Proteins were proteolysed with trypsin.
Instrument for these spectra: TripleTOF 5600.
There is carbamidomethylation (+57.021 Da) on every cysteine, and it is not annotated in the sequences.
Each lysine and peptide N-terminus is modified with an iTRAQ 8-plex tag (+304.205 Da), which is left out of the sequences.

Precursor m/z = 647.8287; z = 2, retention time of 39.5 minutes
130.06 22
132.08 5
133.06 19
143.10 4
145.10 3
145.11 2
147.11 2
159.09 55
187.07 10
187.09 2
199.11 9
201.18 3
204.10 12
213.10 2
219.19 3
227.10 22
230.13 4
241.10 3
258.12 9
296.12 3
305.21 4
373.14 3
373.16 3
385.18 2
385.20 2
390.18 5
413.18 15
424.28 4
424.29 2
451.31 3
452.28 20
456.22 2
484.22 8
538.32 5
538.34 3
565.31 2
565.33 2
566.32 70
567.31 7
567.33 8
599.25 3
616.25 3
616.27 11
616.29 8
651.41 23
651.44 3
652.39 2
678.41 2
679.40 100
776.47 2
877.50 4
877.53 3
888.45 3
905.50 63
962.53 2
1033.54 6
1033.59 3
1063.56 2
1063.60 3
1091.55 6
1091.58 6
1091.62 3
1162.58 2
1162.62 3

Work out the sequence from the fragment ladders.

The 2+ precursor at m/z 647.8287 corresponds to a neutral mass of 1293.643 Da.

y series | from C-terminus | start H2O + H+ (19.018):
y1 133.06: +114.04 = N
y2 204.10: +71.04 = A
y3 390.18: +186.08 = W
y5 616.27: +226.09 = possibly E + P (order not shown)
From the last y ion up to MH+: 678.38 = residues left unassigned

b ladder from the N-terminus, baseline proton = 1.007:
b1 452.28: +451.27 = F with the terminal +304.21
b2 566.32: +114.04 = N
b3 679.40: +113.08 = L/I
b5 905.50: +226.10 = possibly E + P (order not shown)
b6 1091.58: +186.08 = W
b7 1162.62: +71.04 = A
From: last b ion; to: whole peptide (MH+ - H2O); difference: 114.02 = N

So far the sequence reads FNL<gap 226.10>WAN, with masses in place of the unread parts. L stands for leucine or isoleucine, which have the same mass.

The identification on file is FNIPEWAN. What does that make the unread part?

226.10: PE, 226.095 by calculation
Calculated mass 1293.666 Da; observed 1293.643 Da.

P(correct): 99%
Peak identities: 133.06 -> y(1), 204.10 -> y(2), 390.18 -> y(3), 616.27 -> y(5), 452.28 -> b(1), 566.32 -> b(2), 679.40 -> b(3), 905.50 -> b(5), 1091.58 -> b(6), 1162.62 -> b(7), 187.07 -> y(2)-NH3, 538.32 -> a(2), 651.41 -> a(3), 877.50 -> a(5), 199.11 -> int(PE-CO), 227.10 -> int(PE), 230.13 -> int(WA-CO), 258.12 -> int(WA), 413.18 -> int(PEW), 484.22 -> int(PEWA), 159.09 -> W immonium